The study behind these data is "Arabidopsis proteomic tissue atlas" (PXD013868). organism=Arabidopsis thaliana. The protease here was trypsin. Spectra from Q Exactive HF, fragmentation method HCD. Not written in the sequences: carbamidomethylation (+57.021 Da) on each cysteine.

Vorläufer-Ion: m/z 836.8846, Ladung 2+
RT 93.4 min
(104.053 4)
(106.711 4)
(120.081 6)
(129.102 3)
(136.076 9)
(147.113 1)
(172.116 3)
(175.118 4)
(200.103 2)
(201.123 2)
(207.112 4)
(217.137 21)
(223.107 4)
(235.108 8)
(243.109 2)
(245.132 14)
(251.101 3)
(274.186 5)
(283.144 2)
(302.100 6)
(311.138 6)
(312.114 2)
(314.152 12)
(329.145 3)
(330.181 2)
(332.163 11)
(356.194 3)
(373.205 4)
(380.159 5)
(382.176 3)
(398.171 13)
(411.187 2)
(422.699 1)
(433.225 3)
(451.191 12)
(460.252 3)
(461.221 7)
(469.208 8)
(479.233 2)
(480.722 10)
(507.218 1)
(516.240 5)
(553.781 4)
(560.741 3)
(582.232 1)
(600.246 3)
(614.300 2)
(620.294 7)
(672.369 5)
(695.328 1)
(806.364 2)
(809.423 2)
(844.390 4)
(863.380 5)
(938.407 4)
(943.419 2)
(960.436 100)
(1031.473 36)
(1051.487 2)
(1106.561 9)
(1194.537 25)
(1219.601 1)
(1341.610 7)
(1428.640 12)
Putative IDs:
1. MLSFYAPGWCGEVR [0.99]
Molecular formula: C76H109N19O20S2; Theoretical neutral mass: 1671.7538 Da; Precursor mass error: +0.5 ppm; Explained intensity: 77%
Fragment annotation: 175.118 -> y1, 274.186 -> y2, 460.252 -> y4, 806.364 -> y6, 863.380 -> y7, 960.436 -> y8, 480.722 -> y8(2+), 1031.473 -> y9, 516.240 -> y9(2+), 1194.537 -> y10, 1341.610 -> y11, 1428.640 -> y12, 245.132 -> b2, 332.163 -> b3, 479.233 -> b4, 943.419 -> y8-17, 314.152 -> b3-18, 461.221 -> b4-18, 695.328 -> b6-18, 217.137 -> a2, 201.123 -> int(LS), 207.112 -> int(SF-28), 235.108 -> int(SF), 283.144 -> int(FY-28), 311.138 -> int(FY), 380.159 -> int(SFY-18), 382.176 -> int(FYA), 398.171 -> int(SFY), 469.208 -> int(SFYA), 104.053 -> imm M, 120.081 -> imm F, 136.076 -> imm Y